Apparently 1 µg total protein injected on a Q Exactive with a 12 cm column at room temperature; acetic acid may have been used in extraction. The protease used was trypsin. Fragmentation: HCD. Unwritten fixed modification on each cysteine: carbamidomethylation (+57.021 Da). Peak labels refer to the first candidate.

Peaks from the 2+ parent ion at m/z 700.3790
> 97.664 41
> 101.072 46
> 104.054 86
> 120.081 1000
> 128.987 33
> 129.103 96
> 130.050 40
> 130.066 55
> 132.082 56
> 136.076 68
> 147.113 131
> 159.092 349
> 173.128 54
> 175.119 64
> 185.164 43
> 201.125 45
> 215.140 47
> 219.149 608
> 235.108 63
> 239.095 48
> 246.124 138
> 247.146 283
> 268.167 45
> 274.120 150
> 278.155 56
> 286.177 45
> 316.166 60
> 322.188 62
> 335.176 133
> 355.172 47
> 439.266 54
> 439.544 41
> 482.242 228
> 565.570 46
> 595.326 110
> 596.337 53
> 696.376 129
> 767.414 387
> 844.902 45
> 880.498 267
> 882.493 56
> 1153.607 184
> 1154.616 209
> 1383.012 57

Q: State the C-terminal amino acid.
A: K = lysine.

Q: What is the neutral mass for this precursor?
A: The neutral mass is 1398.743 Da, from (m/z − 1.00728) × 2.

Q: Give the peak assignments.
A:
mz,ion
147.113,y1 +K
278.155,y2 +M
335.176,y3 +G
482.242,y4 +F
595.326,y5 +L
696.376,y6 +T
767.414,y7 +A
880.498,y8 +L
1153.607,y10 +SW
247.146,b2 +VF
129.103,y1-H2O
316.166,b3-H2O
219.149,a2
215.140,internal TL
235.108,internal FS
246.124,internal SW-CO
268.167,internal LAT-H2O
274.120,internal SW
286.177,internal LAT
104.054,imm(M)
120.081,imm(F)
159.092,imm(W)
1154.616,y10 iso1

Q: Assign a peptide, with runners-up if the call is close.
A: VFSWLATLFGMK (almost certain)

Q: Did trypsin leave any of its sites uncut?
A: No missed cleavages.